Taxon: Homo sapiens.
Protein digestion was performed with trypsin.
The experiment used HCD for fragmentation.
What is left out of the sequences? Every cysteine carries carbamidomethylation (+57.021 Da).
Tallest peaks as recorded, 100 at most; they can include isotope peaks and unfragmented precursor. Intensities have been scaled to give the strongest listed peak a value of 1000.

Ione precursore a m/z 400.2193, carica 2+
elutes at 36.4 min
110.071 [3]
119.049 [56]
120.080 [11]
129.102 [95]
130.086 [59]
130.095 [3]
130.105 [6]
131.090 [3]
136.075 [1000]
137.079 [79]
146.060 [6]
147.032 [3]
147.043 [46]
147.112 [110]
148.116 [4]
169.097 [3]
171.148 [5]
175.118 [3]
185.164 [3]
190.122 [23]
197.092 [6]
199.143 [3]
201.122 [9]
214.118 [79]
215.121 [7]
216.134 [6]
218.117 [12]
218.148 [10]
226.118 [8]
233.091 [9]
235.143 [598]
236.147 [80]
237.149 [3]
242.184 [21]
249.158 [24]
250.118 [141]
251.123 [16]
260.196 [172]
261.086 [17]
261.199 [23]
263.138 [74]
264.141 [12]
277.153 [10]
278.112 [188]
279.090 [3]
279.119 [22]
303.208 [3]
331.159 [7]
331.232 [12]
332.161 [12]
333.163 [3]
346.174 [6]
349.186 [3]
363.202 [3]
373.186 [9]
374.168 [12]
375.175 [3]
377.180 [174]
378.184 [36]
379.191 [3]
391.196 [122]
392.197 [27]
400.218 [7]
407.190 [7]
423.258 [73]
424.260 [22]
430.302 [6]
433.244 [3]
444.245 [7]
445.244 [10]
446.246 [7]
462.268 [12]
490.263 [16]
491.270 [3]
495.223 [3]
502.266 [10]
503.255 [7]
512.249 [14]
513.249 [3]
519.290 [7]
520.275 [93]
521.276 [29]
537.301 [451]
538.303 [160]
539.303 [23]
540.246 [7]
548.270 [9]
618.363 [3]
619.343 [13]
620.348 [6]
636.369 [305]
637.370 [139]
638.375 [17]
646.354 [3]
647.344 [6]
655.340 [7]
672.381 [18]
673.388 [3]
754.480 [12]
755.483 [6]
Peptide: YVNYIK
Estimated confidence: very high
Theoretical neutral mass: 798.4276 Da
Mass error: -4.4 ppm
Matched intensity: 91%
Cleavages seen: 5 of 5
Species: Homo sapiens
Order taken from the database: none
Labelled peaks:
mz,ion
147.112,y1 +K
260.196,y2 +I
423.258,y3 +Y
537.301,y4 +N
636.369,y5 +V
263.138,b2 +YV
377.180,b3 +N
540.246,b4 +Y
129.102,y1-18
130.086,y1-17
242.184,y2-18
519.290,y4-18
520.275,y4-17
619.343,y5-17
235.143,a2
349.186,a3
512.249,a4
400.218,precursor^2
214.118,int(VN)
249.158,int(YI-28)
250.118,int(NY-28)
277.153,int(YI)
278.112,int(NY)
391.196,int(NYI)
490.263,int(VNYI)
136.075,immonium Y
130.105,y1-18+i
131.090,y1-17+i
137.079,immonium Y+i
148.116,y1+i
215.121,int(VN)+i
236.147,a2+i
237.149,a2+2i
251.123,int(NY-28)+i
261.199,y2+i
264.141,b2+i
378.184,b3+i
379.191,b3+2i
392.197,int(NYI)+i
424.260,y3+i
491.270,int(VNYI)+i
513.249,a4+i
521.276,y4-17+i
538.303,y4+i
539.303,y4+2i
620.348,y5-17+i
637.370,y5+i
638.375,y5+2i